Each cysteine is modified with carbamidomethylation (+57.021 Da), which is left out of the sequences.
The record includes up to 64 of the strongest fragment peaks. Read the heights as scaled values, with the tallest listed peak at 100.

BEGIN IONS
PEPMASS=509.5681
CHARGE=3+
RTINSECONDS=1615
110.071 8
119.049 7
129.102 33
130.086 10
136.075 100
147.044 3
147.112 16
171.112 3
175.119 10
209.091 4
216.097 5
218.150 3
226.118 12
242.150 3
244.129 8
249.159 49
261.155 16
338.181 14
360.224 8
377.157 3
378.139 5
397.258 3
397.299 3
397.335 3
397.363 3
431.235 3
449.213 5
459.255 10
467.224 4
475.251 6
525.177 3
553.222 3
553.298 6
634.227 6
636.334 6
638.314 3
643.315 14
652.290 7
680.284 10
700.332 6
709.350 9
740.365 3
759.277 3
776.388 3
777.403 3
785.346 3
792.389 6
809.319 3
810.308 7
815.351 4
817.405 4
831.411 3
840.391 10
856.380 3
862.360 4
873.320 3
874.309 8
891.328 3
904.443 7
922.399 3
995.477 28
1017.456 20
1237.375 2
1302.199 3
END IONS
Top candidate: YIQEHM[Oxidation]AYDVNK (99%)
Modified residues: oxidation on M6; Monoisotopic mass: 1525.6871 Da; Precursor error: -3.0 ppm; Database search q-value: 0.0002; Precursor neutral mass: 1525.682 Da; Order taken from the database: Y1-H5
Marked peaks: 147.112 -> y1, 261.155 -> y2, 360.224 -> y3, 475.251 -> y4, 638.314 -> y5, 709.350 -> y6, 856.380 -> y7, 129.102 -> y1-H2O, 130.086 -> y1-NH3, 244.129 -> y2-NH3, 792.389 -> y7-CH4SO, 249.159 -> a2, 242.150 -> internal IQ, 110.071 -> imm(H), 136.075 -> imm(Y)

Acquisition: In terms of species, the sample is from Schistosoma mansoni. Dissected worm fragments were sonicated, denatured with RapiGest, reduced, alkylated and trypsin-digested; 700 ng of peptides per run were separated over a 90 min gradient on a Q Exactive HF in positive mode with Top16 DDA. Experimental condition: material: esophageal fragment of adult worm; time: adult, 45 days after mouse infection. Cleaved with trypsin. Which instrument? Q Exactive HF.